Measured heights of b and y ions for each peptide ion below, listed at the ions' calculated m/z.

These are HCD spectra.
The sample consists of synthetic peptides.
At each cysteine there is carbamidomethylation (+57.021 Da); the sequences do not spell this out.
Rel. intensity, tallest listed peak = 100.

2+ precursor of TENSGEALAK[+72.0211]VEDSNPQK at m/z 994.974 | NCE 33
pic 147.113 / 12 <y1+>, pic 231.098 / 36 <b2+>, pic 275.171 / 6 <y2+>, pic 345.140 / 19 <b3+>
pic 372.224 / 98 <y3+>, pic 432.173 / 5 <b4+>, pic 486.267 / 17 <y4+>, pic 573.299 / 36 <y5+>
pic 618.237 / 9 <b6+>, pic 688.326 / 25 <y6+>, pic 689.274 / 12 <b7+>, pic 802.358 / 6 <b8+>
pic 817.369 / 44 <y7+>, pic 916.437 / 72 <y8+>, pic 1116.553 / 61 <y9+>, pic 1187.590 / 100 <y10+>
pic 1300.674 / 45 <y11+>, pic 1371.711 / 39 <y12+>, pic 1557.776 / 15 <y14+>, pic 1644.807 / 8 <y15+>

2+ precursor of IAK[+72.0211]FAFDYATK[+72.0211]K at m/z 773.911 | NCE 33
pic 147.113 / 15 <y1+>, pic 185.128 / 18 <b2+>, pic 347.229 / 50 <y2+>, pic 385.245 / 100 <b3+>
pic 448.277 / 51 <y3+>, pic 519.314 / 31 <y4+>, pic 532.313 / 5 <b4+>, pic 603.350 / 3 <b5+>
pic 681.851 / 4 <y10++>, pic 682.377 / 41 <y5+>, pic 797.404 / 31 <y6+>, pic 944.472 / 53 <y7+>
pic 1015.509 / 100 <y8+>, pic 1099.546 / 2 <b9+>, pic 1162.578 / 90 <y9+>, pic 1362.694 / 17 <y10+>
pic 1433.731 / 9 <y11+>

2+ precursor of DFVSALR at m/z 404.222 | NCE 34
pic 175.119 / 96 <y1+>, pic 263.103 / 24 <b2+>, pic 288.203 / 9 <y2+>, pic 359.240 / 10 <y3+>
pic 446.272 / 100 <y4+>, pic 545.341 / 82 <y5+>

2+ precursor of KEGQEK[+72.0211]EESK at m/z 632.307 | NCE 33
pic 147.113 / 95 <y1+>, pic 234.145 / 100 <y2+>, pic 258.145 / 32 <b2+>, pic 315.166 / 17 <b3+>
pic 363.187 / 60 <y3+>, pic 492.230 / 50 <y4+>